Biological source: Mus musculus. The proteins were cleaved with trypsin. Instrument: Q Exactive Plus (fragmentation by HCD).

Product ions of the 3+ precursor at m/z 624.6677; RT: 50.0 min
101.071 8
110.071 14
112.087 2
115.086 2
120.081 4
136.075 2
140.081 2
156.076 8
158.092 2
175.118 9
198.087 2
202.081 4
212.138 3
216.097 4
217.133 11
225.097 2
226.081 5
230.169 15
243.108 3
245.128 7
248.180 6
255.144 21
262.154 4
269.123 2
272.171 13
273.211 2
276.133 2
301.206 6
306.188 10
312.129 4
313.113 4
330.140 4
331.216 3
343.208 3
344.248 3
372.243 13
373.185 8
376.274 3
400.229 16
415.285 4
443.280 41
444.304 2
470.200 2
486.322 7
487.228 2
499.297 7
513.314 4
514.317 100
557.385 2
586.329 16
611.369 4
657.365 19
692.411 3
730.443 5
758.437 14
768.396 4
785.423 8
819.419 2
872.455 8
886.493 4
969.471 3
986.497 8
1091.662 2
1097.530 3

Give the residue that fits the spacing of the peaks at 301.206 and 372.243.
Gap 71.037: alanine (A), residue mass 71.037.

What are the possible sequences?
#1 [+229.1629]-AAAAPFQNSQASVGAPR (99%)

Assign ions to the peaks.
101.071 imm Q, 112.087 imm R-NH3, 120.081 imm F, 158.092 y1-NH3+, 175.118 y1+, 198.087 int. SQ-H2O, 202.081 int. NS, 216.097 int. SQ, 217.133 int. PF-CO, 230.169 whole tag, 243.108 int. QN, 245.128 int. PF, 255.144 y2-NH3+, 272.171 y2+, 273.211 a1+, 276.133 int. FQ, 301.206 b1+, 312.129 int. QNS-H2O, 330.140 int. QNS, 343.208 y3+, 344.248 a2+, 372.243 b2+, 373.185 int. PFQ, 400.229 y4+, 415.285 a3+, 443.280 b3+, 486.322 a4+, 487.228 int. PFQN, 499.297 y5+, 514.317 b4+, 586.329 y6+, 611.369 b5+, 657.365 y7+, 730.443 a6+, 758.437 b6+, 768.396 y8-NH3+, 785.423 y8+, 872.455 y9+, 886.493 b7+, 969.471 y10-NH3+, 986.497 y10+, 1097.530 y11-NH3+

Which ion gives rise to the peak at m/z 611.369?
m/z 611.369 represents b5+, namely the first 5 residues (AAAAP), charge 1+.

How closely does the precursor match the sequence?
The computed m/z is 624.6690; the error is therefore -2.1 ppm.

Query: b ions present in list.
b1, b2, b3, b4, b5, b6 and b7.

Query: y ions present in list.
y1, y2, y3, y4, y5, y6, y7, y8, y9 and y10.